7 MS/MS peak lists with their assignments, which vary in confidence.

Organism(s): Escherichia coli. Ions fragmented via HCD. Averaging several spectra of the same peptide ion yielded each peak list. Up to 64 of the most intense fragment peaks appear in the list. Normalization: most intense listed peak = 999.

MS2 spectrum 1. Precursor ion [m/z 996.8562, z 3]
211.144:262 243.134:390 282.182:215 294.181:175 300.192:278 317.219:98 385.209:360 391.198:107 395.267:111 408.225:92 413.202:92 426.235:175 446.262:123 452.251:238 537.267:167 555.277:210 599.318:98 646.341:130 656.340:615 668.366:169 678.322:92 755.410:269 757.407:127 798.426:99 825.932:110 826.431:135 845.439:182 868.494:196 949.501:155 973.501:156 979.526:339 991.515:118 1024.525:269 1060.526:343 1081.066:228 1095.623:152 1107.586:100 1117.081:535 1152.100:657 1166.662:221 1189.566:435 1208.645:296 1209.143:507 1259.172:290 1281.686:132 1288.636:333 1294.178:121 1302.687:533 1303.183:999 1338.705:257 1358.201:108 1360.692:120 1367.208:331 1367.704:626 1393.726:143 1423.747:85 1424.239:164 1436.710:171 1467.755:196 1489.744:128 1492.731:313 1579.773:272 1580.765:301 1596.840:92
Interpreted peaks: 243.134 (internal LE) | 294.181 (y2) | 385.209 (b4) | 426.235 (y8-NH3++) | 452.251 (y4) | 555.277 (b6-H2O) | 599.318 (y5) | 656.340 (y6) | 668.366 (b7-H2O) | 755.410 (y7) | 757.407 (b8) | 868.494 (y8) | 949.501 (y27+++) | 979.526 (y9-NH3) | 1024.525 (y19++) | 1081.066 (y20++) | 1095.623 (y10) | 1107.586 (y21-H2O++) | 1152.100 (y22++) | 1166.662 (y11) | 1208.645 (y23++) | 1209.143 (y23++ isotope) | 1259.172 (y24++) | 1294.178 (y25-NH3++) | 1302.687 (y25++) | 1303.183 (y25++ isotope) | 1358.201 (y26-H2O++) | 1360.692 (y13) | 1367.208 (y26++) | 1367.704 (y26++ isotope) | 1423.747 (y27++) | 1424.239 (y27++ isotope) | 1489.744 (y14)
Match: AALESTLAAITESLKEGDAVQLVGFGTFK + a sodium ion in place of a proton (+21.982 Da) (site open)
Chance of being right: 0.99
Also possible: nothing close

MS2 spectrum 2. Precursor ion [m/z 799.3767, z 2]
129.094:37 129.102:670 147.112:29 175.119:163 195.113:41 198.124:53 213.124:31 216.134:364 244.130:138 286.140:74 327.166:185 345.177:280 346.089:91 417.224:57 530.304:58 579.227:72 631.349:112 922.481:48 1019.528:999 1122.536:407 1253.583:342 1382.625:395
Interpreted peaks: 175.119 (y1) | 198.124 (b2-H2O) | 216.134 (b2) | 327.166 (b3-H2O) | 345.177 (b3) | 417.224 (y3) | 530.304 (y4) | 579.227 (b5) | 631.349 (y5) | 922.481 (y7) | 1019.528 (y8) | 1122.536 (y9) | 1253.583 (y10) | 1382.625 (y11)
Match: SKEMCPYQTLNQR
Chance of being right: 0.99
Also possible: nothing close
Elemental formula: C66H108N20O22S2

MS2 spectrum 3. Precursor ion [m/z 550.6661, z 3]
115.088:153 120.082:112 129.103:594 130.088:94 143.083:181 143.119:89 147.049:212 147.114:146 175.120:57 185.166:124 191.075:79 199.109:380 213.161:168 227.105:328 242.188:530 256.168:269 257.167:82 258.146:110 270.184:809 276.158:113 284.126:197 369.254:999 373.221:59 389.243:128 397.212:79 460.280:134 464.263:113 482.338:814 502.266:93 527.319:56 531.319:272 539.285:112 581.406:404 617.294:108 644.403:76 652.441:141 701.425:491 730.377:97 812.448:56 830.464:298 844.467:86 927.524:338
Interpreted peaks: 115.088 (internal AA-CO) | 129.103 (a1) | 130.088 (y1-NH3) | 143.083 (internal AA) | 147.114 (y1) | 185.166 (internal LV-CO) | 199.109 (internal PE-CO) | 213.161 (internal LV) | 227.105 (internal PE) | 242.188 (a2) | 256.168 (internal IAA) | 257.167 (internal IAA isotope) | 258.146 (y2-H2O) | 270.184 (b2) | 276.158 (y2) | 284.126 (internal PEG) | 369.254 (b3) | 389.243 (y3) | 397.212 (internal PEGI) | 460.280 (y4) | 464.263 (y9++) | 482.338 (b4) | 531.319 (y5) | 539.285 (internal PEGIAA) | 581.406 (b5) | 644.403 (y6) | 652.441 (b6) | 701.425 (y7) | 830.464 (y8) | 927.524 (y9)
Match: [+57.0215]-VLVLVAAPEGIAALEK
Chance of being right: 0.99
Also possible: nothing close
Elemental formula: C76H132N18O22

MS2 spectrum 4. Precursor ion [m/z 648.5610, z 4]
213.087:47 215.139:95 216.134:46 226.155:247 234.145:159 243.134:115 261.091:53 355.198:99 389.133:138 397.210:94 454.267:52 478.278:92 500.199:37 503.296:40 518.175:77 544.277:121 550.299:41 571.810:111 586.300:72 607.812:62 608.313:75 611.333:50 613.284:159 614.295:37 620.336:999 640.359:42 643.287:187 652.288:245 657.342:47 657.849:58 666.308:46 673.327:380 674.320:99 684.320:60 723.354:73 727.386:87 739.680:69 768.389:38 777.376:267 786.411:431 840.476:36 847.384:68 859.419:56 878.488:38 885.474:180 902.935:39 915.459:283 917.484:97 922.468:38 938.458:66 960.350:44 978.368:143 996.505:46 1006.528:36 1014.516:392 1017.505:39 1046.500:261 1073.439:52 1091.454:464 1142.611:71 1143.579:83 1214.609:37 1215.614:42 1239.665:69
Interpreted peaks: 213.087 (internal DP) | 215.139 (internal IE-CO) | 216.134 (y2-H2O) | 226.155 (internal PK) | 234.145 (y2) | 243.134 (internal IE) | 355.198 (internal PKE) | 397.210 (y3) | 454.267 (internal PKEV) | 544.277 (y4) | 571.810 (y9++) | 611.333 (y10-H2O++) | 620.336 (y10++) | 673.327 (y5) | 674.320 (y5 isotope) | 768.389 (y6-H2O) | 786.411 (y6) | 859.419 (y14++) | 885.474 (y7) | 902.935 (y15++) | 938.458 (y16++) | 996.505 (y8-H2O) | 1014.516 (y8) | 1142.611 (y9) | 1239.665 (y10)
Match: GLIEEM[+43.0058]ASAYEDPKEVIEFYSK
Chance of being right: 0.99
Also possible: nothing close
Elemental formula: C116H175N25O40S

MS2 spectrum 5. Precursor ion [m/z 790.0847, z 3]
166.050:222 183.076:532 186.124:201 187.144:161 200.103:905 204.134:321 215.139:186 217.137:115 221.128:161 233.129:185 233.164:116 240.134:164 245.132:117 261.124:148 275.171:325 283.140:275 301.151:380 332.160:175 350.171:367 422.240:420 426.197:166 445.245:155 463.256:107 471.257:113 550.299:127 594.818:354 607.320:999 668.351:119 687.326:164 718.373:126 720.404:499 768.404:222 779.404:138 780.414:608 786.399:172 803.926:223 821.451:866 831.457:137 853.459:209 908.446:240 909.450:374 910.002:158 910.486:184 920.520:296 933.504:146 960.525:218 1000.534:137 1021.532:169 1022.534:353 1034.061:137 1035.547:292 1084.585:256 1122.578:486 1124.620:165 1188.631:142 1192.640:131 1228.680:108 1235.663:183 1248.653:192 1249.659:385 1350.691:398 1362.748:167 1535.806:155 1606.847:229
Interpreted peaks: 183.076 (b2-NH3) | 186.124 (y2-H2O) | 187.144 (internal TL-CO) | 200.103 (b2) | 204.134 (y2) | 215.139 (internal TL) | 275.171 (y3) | 283.140 (b3-H2O) | 301.151 (b3) | 332.160 (internal TFT-H2O) | 350.171 (internal TFT) | 422.240 (y4) | 463.256 (internal TFTL) | 550.299 (y5) | 607.320 (y6) | 720.404 (y7) | 821.451 (y8) | 910.486 (y17++) | 920.520 (y9) | 1035.547 (y10) | 1122.578 (y11) | 1235.663 (y12) | 1350.691 (y13)
Match: AQTFTLVAK[+58.0055]DLSDVTLGQFAGK
Chance of being right: 0.99
Also possible: nothing close
Elemental formula: C106H170N26O35

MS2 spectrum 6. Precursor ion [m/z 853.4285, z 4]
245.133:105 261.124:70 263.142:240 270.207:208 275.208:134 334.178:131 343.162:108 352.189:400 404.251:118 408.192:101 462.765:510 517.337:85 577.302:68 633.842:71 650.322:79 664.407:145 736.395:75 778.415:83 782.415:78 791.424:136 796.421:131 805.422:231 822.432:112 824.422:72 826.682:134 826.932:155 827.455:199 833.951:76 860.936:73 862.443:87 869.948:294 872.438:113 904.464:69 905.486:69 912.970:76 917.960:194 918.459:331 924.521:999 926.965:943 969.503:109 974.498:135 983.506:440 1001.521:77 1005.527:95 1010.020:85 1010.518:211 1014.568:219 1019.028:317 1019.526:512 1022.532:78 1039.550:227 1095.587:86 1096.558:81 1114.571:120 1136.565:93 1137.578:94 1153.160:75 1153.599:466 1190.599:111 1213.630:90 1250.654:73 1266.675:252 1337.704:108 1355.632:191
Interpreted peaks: 275.208 (y2) | 343.162 (internal LND) | 404.251 (y3) | 408.192 (internal PYF) | 462.765 (y7++) | 517.337 (y4) | 577.302 (y9++) | 633.842 (y10++) | 650.322 (internal PYFIE) | 664.407 (y5) | 778.415 (internal PYFIEK) | 860.936 (y14-NH3++) | 872.438 (b8) | 924.521 (y7) | 1022.532 (y8-NH3) | 1039.550 (y8) | 1096.558 (b10-H2O) | 1114.571 (b10) | 1136.565 (y9-NH3) | 1137.578 (p+++) | 1153.599 (y9) | 1213.630 (b11) | 1266.675 (y10) | 1337.704 (y11)
Match: ELGTKDDLLEVAM[+15.9949]ELE[+43.9898]NIALNDPYFIEKK
Chance of being right: 0.45
Also possible: ELGTKDDLLEVAM[+15.9949]E[+43.9898]LENIALNDPYFIEKK, probability 0.45
Same sequence; the site is what is uncertain.

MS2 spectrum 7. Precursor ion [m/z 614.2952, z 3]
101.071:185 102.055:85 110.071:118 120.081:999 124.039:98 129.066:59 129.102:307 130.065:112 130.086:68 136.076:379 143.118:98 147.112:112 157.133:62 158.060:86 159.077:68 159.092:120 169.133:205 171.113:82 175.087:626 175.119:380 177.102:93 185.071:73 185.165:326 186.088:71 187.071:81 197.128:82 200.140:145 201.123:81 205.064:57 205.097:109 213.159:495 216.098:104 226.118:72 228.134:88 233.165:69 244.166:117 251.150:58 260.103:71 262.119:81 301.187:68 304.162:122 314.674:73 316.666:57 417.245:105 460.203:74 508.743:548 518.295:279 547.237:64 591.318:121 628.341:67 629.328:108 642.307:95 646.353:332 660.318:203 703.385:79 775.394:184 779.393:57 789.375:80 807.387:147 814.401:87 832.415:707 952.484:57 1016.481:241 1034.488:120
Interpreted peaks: 101.071 (Q immonium) | 102.055 (E immonium) | 120.081 (F immonium) | 159.077 (internal GE-CO) | 159.092 (W immonium) | 175.119 (y1) | 187.071 (internal GE) | 201.123 (internal SL) | 260.103 (internal W[+15.9949]G) | 304.162 (y2) | 314.674 (y5-H2O++) | 417.245 (y3) | 460.203 (b4) | 508.743 (y8-H2O++) | 518.295 (y4) | 547.237 (b5) | 628.341 (y5-H2O) | 629.328 (y5-NH3) | 642.307 (b6-H2O) | 646.353 (y5) | 660.318 (b6) | 775.394 (y6) | 779.393 (a7) | 789.375 (b7-H2O) | 807.387 (b7) | 814.401 (y7-H2O) | 832.415 (y7) | 1016.481 (y8-H2O) | 1034.488 (y8)
Match: TDKDSLFW[+15.9949]GEQTIER
Chance of being right: 0.99
Also possible: nothing close
Elemental formula: C80H121N21O29